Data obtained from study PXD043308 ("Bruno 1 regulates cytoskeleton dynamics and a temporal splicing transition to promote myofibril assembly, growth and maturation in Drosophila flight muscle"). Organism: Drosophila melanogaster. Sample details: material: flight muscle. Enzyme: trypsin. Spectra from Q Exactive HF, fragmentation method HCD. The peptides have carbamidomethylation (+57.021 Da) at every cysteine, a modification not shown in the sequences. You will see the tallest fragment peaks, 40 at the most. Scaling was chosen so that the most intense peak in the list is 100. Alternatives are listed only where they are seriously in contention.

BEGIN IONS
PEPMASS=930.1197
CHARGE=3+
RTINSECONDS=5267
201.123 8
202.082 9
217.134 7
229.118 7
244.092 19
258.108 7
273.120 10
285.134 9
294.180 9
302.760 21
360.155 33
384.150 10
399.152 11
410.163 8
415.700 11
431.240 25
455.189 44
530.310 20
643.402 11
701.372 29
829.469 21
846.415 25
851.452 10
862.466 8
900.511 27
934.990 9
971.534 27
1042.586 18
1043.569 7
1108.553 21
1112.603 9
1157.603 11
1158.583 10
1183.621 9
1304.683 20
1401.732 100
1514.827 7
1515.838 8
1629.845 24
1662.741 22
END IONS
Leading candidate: EASNAAGQEGMIDLPFDAAAWLVHFK
Reliability: secure
Mods: none
Elemental formula: C126H186N32O38S
Precursor error: +1.7 ppm
Protein: Small ribosomal subunit protein mS29 (mRpS29, Q9W253)
Taxon: Drosophila melanogaster
Precursor neutral mass: 2787.337 Da
Order not fixed by the main ion series: E1-A5, A6-I12, W21-L22, F25-K26
Fragment assignments: 201.123 ID-CO internal, 202.082 SN internal, 229.118 ID internal, 258.108 QE internal, 273.120 ASN internal, 285.134 HF internal, 294.180 y2, 360.155 PFD internal, 384.150 b4-H2O, 431.240 y3, 455.189 b5-H2O, 530.310 y4, 701.372 y12++, 829.469 y6, 900.511 y7, 1042.586 y9, 1157.603 y10, 1158.583 y21++, 1304.683 y11, 1401.732 y12, 1514.827 y13, 1515.838 y13 13C, 1629.845 y14